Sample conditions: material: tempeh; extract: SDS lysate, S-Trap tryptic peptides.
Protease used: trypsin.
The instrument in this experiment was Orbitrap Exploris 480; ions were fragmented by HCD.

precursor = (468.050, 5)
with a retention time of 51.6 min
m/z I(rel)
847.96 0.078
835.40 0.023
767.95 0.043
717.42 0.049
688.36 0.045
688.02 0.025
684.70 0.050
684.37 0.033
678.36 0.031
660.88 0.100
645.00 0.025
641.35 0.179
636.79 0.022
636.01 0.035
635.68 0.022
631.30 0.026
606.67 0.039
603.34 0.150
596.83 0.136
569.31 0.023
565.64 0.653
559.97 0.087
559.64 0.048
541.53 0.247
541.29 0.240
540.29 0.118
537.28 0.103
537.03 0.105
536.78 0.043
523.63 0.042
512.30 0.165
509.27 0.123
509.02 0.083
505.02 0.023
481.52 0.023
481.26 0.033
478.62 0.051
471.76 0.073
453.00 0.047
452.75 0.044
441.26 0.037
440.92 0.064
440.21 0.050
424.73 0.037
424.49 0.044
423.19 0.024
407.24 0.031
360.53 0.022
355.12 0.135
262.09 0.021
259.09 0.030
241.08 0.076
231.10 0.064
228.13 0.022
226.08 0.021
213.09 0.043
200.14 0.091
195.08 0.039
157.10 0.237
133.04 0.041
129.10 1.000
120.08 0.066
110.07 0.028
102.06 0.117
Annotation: 407.24 is y7++, 471.76 is y8++ +E, 540.29 is y9++ +H, 360.53 is y9+++, 596.83 is y10++ +L, 660.88 is y11++ +K, 440.92 is y11+++, 717.42 is y12++ +L, 478.62 is y12+++, 767.95 is y13++ +T, 512.30 is y13+++, 847.96 is y14++ +C(cam), 565.64 is y14+++, 603.34 is y15+++ +I, 641.35 is y16+++ +N, 684.37 is y17+++ +E, 157.10 is b2 +GV, 129.10 is a2, 200.14 is internal-NI-CO, 228.13 is internal-NI, 231.10 is internal-EE-CO, 241.08 is internal-EE-H2O, 259.09 is internal-EE, 262.09 is internal-C(cam)T, 102.06 is imm E, 110.07 is imm H, 133.04 is imm C(cam), 684.70 is y17+++ 13C
Matches: {"GVEENIC(cam)TLKLHENIARPSR": "confident"}
Monoisotopic mass: 2335.2067 Da; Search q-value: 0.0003; Stretches of unproven order: G1-V2, N14-R20